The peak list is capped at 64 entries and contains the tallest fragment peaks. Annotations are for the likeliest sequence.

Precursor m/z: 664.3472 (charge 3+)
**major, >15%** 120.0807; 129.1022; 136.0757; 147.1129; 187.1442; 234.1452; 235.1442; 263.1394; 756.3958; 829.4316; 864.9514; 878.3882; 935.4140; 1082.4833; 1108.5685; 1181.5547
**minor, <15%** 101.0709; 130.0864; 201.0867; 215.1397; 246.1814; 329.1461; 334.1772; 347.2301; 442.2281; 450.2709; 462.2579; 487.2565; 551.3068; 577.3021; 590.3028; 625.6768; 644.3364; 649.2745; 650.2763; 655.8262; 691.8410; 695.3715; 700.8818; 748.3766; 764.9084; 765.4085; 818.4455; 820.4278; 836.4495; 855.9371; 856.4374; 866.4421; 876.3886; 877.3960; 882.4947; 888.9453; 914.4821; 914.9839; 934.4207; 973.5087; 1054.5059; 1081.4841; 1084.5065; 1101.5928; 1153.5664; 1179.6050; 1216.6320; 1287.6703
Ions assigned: 147.1129 y1 +K | 234.1452 y2 +S | 347.2301 y3 +I | 462.2579 y4 +D | 836.4495 y7 +NFI | 973.5087 y8 +H | 487.2565 y8^2 | 1101.5928 y9 +K | 551.3068 y9^2 | 1216.6320 y10 +D | 1287.6703 y11 +A | 644.3364 y11^2 | 700.8818 y12^2 +L | 764.9084 y13^2 +Q | 829.4316 y14^2 +E | 864.9514 y15^2 +A | 914.4821 y16^2 +V | 263.1394 b2 +YV | 334.1772 b3 +A | 129.1022 y1-18 | 130.0864 y1-17 | 818.4455 y7-18 | 820.4278 y14-18^2 | 855.9371 y15-18^2 | 856.4374 y15-17^2 | 756.3958 b13-18^2 | 235.1442 a2 | 201.0867 int. AE | 329.1461 int. AEQ | 442.2281 int. AEQL | 101.0709 Q immonium | 120.0807 F immonium | 136.0757 Y immonium | 765.4085 y13^2 M+1 | 914.9839 y16^2 M+1
Candidate: YVAEQLADKHNFIDISK, 99%
Calculated monoisotopic mass: 1990.0160 Da
Cleavages seen: 14 of 16
Taxon: Cellulophaga lytica
Measured neutral mass: 1990.020 Da

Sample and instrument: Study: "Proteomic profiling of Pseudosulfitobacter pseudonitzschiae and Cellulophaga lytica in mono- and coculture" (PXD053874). The study covers Cellulophaga lytica and Pseudosulfitobacter pseudonitzschiae. Conditions of this sample: material: cells from agar colonies; medium: RMAR agar (1.2% agar). The protein sample was treated with trypsin for digestion. The fragmentation method was HCD, and the measurements were made on Orbitrap Exploris 480.